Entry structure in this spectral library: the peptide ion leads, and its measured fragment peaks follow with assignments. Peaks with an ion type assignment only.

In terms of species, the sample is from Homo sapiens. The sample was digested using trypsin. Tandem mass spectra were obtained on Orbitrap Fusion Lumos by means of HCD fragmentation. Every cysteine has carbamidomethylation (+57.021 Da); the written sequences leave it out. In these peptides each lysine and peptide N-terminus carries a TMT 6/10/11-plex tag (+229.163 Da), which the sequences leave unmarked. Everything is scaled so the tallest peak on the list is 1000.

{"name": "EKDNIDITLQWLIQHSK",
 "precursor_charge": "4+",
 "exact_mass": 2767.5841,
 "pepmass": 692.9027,
 "peak_mz": [110.071, 159.092, 187.144, 197.128, 215.138, 230.171, 242.151, 272.176, 291.682, 300.171, 300.687, 355.712, 356.206, 364.717, 376.277, 416.253, 421.260, 463.308, 473.280, 477.802, 478.306, 494.957, 529.815, 582.356, 587.330, 600.367, 643.872, 685.390, 685.892, 688.652, 688.899, 689.149, 710.412, 711.401, 728.424, 741.931, 742.434, 750.938, 751.439, 806.460, 814.966, 815.467, 831.497, 841.508, 908.004, 908.506, 954.587, 964.547, 1140.670, 1141.669, 1173.653],
 "intensity": [119, 474, 35, 38, 27, 159, 54, 27, 59, 28, 214, 83, 82, 27, 254, 163, 37, 533, 66, 30, 34, 31, 65, 47, 389, 476, 222, 219, 274, 34, 83, 73, 75, 186, 245, 91, 144, 258, 287, 82, 651, 1000, 26, 205, 101, 207, 51, 48, 28, 33, 56],
 "ann": ["imm(H)", "imm(W)", "int(IT-CO)", "int(IT-H2O)", "int(IT)", "whole tag", "int(LQ)", "int(WL-CO)", "y(3)-H2O^2", "int(WL)", "y(3)^2", "y(4)-H2O^2", "y(4)-NH3^2", "y(4)^2", "y(1)", "b(3)^2", "y(5)^2", "y(2)", "b(4)^2", "y(6)^2", "y(6)^2 isotope", "y(10)^3", "b(5)^2", "y(3)-H2O", "b(6)^2", "y(3)", "b(7)^2", "b(8)-H2O^2", "b(8)-H2O^2 isotope", "p-NH3^4", "p-NH3^4 isotope", "p-NH3^4 2nd isotope", "y(4)-H2O", "y(4)-NH3", "y(4)", "y(10)^2", "y(10)^2 isotope", "b(9)^2", "b(9)^2 isotope", "b(10)-NH3^2", "b(10)^2", "b(10)^2 isotope", "b(3)", "y(5)", "b(11)^2", "b(11)^2 isotope", "y(6)", "b(12)^2", "y(7)", "y(7) isotope", "b(6)"]}
Conf.: very strong

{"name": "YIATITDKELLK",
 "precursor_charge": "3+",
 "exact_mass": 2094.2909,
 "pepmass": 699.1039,
 "peak_mz": [136.076, 230.170, 365.240, 376.277, 393.235, 478.325, 489.359, 506.317, 544.878, 577.358, 602.448, 693.432, 747.436, 747.939, 1007.565],
 "intensity": [135, 1000, 116, 700, 281, 106, 105, 175, 432, 117, 106, 135, 107, 129, 213],
 "ann": ["imm(Y)", "whole tag", "a(1)", "y(1)", "b(1)", "a(2)", "y(2)", "b(2)", "y(5)^2", "b(3)", "y(3)", "p-NH3^3", "b(9)^2", "b(9)^2 isotope", "b(7)"]}
Conf.: very strong

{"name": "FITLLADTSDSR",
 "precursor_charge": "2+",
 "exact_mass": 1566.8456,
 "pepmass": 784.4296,
 "peak_mz": [120.080, 158.091, 175.119, 230.170, 262.151, 349.244, 377.238, 462.327, 490.325, 565.259, 591.370, 686.447, 704.455, 775.428, 817.539, 864.403, 888.584, 1003.593, 1078.533, 1191.613, 1306.712],
 "intensity": [201, 112, 109, 762, 1000, 160, 390, 74, 181, 480, 319, 79, 309, 96, 193, 63, 86, 240, 195, 178, 137],
 "ann": ["imm(F)", "y(1)-NH3", "y(1)", "whole tag", "y(2)", "a(1)", "b(1)", "a(2)", "b(2)", "y(5)", "b(3)", "b(4)-H2O", "b(4)", "p-H2O^2", "b(5)", "y(8)", "b(6)", "b(7)", "y(10)", "y(11)", "b(10)"]}
Conf.: very strong

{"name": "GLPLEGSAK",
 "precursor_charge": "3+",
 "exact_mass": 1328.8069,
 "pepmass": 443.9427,
 "peak_mz": [141.066, 145.061, 159.076, 183.149, 211.144, 230.170, 259.197, 287.191, 340.188, 372.282, 376.277, 400.276, 447.314, 497.329, 534.346, 573.356, 582.418, 591.367, 610.413, 702.398, 711.460, 720.409, 739.454, 796.474, 865.501],
 "intensity": [11, 17, 15, 17, 11, 271, 12, 140, 10, 164, 414, 1000, 246, 79, 90, 43, 125, 239, 323, 76, 24, 74, 48, 27, 11],
 "ann": ["int(SA-H2O)", "int(GS)", "int(SA)", "int(LP-CO)", "int(LP)", "whole tag", "a(1)", "b(1)", "int(PLE)", "a(2)", "y(1)", "b(2)", "y(2)", "b(3)", "y(3)", "y(4)-H2O", "a(4)", "y(4)", "b(4)", "y(5)-H2O", "a(5)", "y(5)", "b(5)", "b(6)", "b(7)-H2O"]}
Conf.: very strong